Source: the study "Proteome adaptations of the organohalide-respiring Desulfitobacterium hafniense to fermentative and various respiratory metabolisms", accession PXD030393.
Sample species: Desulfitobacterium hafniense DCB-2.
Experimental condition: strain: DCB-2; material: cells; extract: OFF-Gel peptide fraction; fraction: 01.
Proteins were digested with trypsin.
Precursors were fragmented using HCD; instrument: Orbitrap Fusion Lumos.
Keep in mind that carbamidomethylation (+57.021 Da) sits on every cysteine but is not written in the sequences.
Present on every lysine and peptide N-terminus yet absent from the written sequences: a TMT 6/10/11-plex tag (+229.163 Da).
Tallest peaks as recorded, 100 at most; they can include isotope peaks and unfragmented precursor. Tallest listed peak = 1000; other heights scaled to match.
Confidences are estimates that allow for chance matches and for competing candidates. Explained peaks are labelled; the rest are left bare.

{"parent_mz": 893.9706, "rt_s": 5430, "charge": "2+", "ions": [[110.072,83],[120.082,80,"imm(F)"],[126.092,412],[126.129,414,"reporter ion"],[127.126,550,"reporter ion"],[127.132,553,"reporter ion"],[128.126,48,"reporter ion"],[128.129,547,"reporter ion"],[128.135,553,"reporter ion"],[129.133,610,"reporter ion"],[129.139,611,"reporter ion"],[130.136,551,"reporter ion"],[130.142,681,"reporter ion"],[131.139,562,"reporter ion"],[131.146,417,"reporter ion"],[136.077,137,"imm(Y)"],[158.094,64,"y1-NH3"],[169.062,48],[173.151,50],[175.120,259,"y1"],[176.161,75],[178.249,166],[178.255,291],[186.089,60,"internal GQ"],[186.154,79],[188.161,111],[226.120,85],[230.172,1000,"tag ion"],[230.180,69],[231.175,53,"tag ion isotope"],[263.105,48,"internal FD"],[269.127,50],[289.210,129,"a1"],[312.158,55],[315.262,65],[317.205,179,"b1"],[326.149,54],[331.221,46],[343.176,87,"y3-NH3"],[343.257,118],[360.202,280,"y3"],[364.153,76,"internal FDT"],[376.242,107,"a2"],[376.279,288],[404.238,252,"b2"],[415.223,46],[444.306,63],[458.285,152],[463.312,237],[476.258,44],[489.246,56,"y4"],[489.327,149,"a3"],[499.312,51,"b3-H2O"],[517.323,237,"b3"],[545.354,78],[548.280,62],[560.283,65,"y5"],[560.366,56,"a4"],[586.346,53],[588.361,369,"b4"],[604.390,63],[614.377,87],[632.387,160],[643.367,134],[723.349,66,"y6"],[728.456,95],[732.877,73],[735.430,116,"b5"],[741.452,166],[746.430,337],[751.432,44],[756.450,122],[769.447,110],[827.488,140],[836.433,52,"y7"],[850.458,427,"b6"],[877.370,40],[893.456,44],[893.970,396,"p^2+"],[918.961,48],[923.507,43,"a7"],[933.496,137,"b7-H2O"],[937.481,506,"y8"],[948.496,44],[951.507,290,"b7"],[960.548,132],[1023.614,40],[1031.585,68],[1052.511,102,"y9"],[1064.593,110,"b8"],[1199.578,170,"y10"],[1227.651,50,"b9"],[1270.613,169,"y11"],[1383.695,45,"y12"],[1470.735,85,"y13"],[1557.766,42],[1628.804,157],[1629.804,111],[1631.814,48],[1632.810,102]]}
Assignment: SSLAFDTIYAEGQR, 0.99
PTMs: only the fixed ones
Precursor mass error: +9.3 ppm
Share of listed intensity explained: 71%
Protein match: UvrABC system protein A (uvrA, B8FYX7)
Position in protein: 40-53
Organism: Desulfitobacterium hafniense
Looks chimeric with: LDQGLAPVCVEK (2+), giving y1 376.279; b2 458.285; b3 586.346; y3 604.390; b4 643.367; b5 756.450; b6 827.488; y6 960.548; b8 1023.614; y7 1031.585